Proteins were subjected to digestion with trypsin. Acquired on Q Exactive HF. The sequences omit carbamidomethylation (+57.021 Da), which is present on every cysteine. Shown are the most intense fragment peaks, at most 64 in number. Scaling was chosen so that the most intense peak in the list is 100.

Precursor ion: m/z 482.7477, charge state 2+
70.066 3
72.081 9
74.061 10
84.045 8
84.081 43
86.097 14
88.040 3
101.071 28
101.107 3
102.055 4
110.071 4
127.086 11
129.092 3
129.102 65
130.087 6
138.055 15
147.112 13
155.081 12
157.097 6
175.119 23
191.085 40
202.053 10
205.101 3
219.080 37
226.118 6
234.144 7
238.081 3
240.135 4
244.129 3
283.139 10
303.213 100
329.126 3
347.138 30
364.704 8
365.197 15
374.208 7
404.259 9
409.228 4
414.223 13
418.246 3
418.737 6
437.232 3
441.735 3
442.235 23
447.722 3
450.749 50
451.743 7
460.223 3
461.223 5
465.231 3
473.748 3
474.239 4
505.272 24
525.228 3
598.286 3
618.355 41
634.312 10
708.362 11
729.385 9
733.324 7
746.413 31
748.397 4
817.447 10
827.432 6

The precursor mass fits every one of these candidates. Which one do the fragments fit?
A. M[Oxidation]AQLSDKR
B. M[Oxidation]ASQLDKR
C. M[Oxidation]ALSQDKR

A

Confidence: secure
Peak annotations: y2 303.213, p-CH4SO++ 450.749, K-NH3 immonium 84.081, y5 618.355, a2 191.085, b2 219.080, y6 746.413, b3 347.138, Q immonium 101.071, y4 505.272, y1 175.119, y6-NH3++ 365.197, L/I immonium 86.097, b2-CH4SO 155.081, b3-CH4SO 283.139, y7 817.447, y6-NH3 729.385, Q-NH3 immonium 84.045, y6-H2O++ 364.704, p-NH3++ 474.239, y7++ 409.228, p-H2O++ 473.748, y3 418.246, int(DK) 244.129, b4 460.223, b3-H2O 329.126, D immonium 88.040, K immonium 101.107, b6-CH4SO 598.286